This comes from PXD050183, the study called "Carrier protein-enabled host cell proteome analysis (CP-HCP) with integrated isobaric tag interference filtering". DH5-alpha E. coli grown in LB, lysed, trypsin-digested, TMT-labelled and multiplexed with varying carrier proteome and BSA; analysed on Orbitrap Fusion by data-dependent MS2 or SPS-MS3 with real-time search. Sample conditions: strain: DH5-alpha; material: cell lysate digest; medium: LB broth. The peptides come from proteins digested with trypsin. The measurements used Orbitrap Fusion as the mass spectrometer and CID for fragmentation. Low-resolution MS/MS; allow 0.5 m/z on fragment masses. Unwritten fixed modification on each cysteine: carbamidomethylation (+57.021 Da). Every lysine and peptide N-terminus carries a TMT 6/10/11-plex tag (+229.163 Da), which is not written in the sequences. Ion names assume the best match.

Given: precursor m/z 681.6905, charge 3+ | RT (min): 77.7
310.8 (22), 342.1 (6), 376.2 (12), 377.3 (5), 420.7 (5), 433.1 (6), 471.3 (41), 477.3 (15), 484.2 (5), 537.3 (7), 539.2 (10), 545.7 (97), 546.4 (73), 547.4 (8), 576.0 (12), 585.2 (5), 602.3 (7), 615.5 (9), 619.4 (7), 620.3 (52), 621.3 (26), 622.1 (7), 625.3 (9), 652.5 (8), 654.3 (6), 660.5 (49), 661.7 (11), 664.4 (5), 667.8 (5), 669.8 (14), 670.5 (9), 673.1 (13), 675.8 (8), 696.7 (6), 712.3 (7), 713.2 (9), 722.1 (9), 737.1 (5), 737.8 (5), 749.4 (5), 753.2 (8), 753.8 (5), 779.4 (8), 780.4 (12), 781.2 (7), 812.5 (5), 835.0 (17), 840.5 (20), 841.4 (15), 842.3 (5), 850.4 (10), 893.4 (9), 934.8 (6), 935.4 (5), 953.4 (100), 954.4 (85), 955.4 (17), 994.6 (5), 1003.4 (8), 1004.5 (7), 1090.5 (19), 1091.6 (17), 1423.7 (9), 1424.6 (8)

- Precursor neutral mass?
  2042.050 Da, obtained as 3 × (m/z − 1.00728).

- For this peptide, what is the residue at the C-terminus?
  The residue is lysine (K).

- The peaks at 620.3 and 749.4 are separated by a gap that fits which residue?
  Gap of 129.1 observed, consistent with residue mass 129.0 for glutamate (E).

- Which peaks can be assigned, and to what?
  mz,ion
310.8,y3(2+)
376.2,y1
420.7,b5(2+)
477.3,b6(2+)
545.7,y7(2+)
620.3,y3
621.3,y3 13C
675.8,prec-H2O(3+)
712.3,b10(2+)
749.4,y4
840.5,b5
935.4,b6-H2O
953.4,b6
1090.5,y7
1091.6,y7 13C
1423.7,b10
1424.6,b10 13C

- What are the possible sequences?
  1. ANDFYIPEDEPFK, 99%

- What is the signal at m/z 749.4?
  mz=749.4; ion=y4; description=the last 4 residues (EPFK), charge 1+

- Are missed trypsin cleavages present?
  Count: 0.